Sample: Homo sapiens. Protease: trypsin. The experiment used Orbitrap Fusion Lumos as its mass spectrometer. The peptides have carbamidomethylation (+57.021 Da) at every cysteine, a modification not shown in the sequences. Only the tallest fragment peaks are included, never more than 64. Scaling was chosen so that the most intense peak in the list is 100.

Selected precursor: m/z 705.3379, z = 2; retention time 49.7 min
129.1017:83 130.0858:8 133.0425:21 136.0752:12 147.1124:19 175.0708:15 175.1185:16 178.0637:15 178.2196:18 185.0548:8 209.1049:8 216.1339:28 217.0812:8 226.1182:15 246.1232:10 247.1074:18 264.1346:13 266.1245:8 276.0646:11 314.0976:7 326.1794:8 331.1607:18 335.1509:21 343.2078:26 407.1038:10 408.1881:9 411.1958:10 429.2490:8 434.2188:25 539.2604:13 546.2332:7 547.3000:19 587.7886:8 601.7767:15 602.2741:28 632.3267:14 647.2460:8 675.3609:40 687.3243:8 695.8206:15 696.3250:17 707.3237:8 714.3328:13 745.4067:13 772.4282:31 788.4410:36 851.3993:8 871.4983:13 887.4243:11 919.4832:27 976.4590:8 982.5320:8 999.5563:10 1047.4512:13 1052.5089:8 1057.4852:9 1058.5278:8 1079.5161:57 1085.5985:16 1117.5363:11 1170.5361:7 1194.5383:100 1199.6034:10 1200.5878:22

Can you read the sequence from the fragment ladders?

The precursor sits at m/z 705.3379 with charge 2+, so the neutral mass is 1408.661 Da.

y ions: C-terminus first, starting mass water plus a proton (19.018):
y1 175.1185: +156.1007 = R
y2 335.1509: +160.0324 = C(+57.02)
y3 434.2188: +99.0679 = V
y4 547.3000: +113.0812 = L/I
y5 675.3609: +128.0609 = Q
y6 788.4410: +113.0801 = L/I
y7 919.4832: +131.0422 = M
y8 1079.5161: +160.0329 = C(+57.02)
y9 1194.5383: +115.0222 = D
Mass difference, last y ion to MH+: 215.13 = a gap that could be K + S

b-ion ladder, read starting at the N-terminus, from a single proton (1.007):
b2 216.1339: +215.1266 = a gap that could be K + S
b3 331.1607: +115.0268 = D
b? 976.4590: +645.2983 = a stretch of undetermined residues
The whole peptide (MH+ - H2O) lies 415.20 above the last b ion, matching a stretch of undetermined residues

These steps get as far as <gap 215.1266>DCMLQLVCR, leaving the gaps open. Read L as L or I.

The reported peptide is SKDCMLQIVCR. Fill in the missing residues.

- SK: calculated 215.127, observed 215.1266
Whole peptide: calculated 1408.663 Da, measured 1408.661.

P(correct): 0.99
Assignments: {"1194.5383": "y9", "1079.5161": "y8", "675.3609": "y5", "788.4410": "y6", "216.1339": "b2", "919.4832": "y7", "434.2188": "y3", "335.1509": "y2", "133.0425": "imm C(cam)", "547.3000": "y4", "331.1607": "b3", "696.3250": "precursor-H2O^2", "175.1185": "y1", "407.1038": "internal DCM", "976.4590": "b8"}